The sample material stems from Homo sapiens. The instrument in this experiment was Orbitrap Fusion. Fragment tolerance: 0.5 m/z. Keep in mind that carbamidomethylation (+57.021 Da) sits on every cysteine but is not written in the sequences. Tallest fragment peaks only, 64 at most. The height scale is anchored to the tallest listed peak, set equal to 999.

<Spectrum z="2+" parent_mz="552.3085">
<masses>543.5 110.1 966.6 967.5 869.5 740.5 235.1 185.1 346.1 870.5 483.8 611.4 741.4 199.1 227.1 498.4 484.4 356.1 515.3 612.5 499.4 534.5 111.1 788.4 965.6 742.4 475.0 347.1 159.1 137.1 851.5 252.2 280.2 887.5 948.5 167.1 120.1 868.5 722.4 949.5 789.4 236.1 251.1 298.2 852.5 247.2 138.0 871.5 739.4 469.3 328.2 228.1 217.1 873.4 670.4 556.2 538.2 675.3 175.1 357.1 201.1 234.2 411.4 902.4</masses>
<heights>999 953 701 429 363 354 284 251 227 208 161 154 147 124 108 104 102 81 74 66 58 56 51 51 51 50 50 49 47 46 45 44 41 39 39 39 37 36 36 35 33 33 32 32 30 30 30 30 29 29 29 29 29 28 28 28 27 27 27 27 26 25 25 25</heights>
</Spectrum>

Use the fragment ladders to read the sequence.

The precursor is at m/z 552.3085, its charge is 2+, and its neutral mass is 1102.602 Da.

y ions in order from the C-terminus, measured from water plus a proton (19.018):
y ion 185.1: +166.1 = a gap of unknown composition
y ion 298.2: +113.1 = L/I
y ion 411.4: +113.2 = L/I
y ion 498.4: +87.0 = S
y ion 611.4: +113.0 = L/I
y ion 740.5: +129.1 = E
y ion 869.5: +129.0 = E
y ion 966.6: +97.1 = P
The gap from the last y ion to the whole peptide (MH+) is 137.0, which corresponds to H

The steps fix HPEELSLL{166.1}, where a mass stands for residues that they leave open. L = Leu or Ile.

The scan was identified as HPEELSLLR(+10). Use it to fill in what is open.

166.1 Da is R(+10), whose residues add up to 166.109.
Calculated mass 1102.601 Da; observed 1102.602 Da.

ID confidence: very strong, 99%
Fragment matches: {"parent-H2O^2+": 543.5, "y8": 966.6, "y8 13C": 967.5, "y7": 869.5, "y6": 740.5, "b2": 235.1, "y1": 185.1, "b3-H2O": 346.1, "y7 13C": 870.5, "y8^2+": 483.8, "y5": 611.4, "y6 13C": 741.4, "y4": 498.4, "y5 13C": 612.5, "b7-H2O": 788.4, "y7-H2O": 851.5, "y2-H2O": 280.2, "y8-H2O": 948.5, "y1-H2O": 167.1, "y6-H2O": 722.4, "b7-H2O 13C": 789.4, "y2": 298.2, "b2-H2O": 217.1, "b6-H2O": 675.3, "y3": 411.4}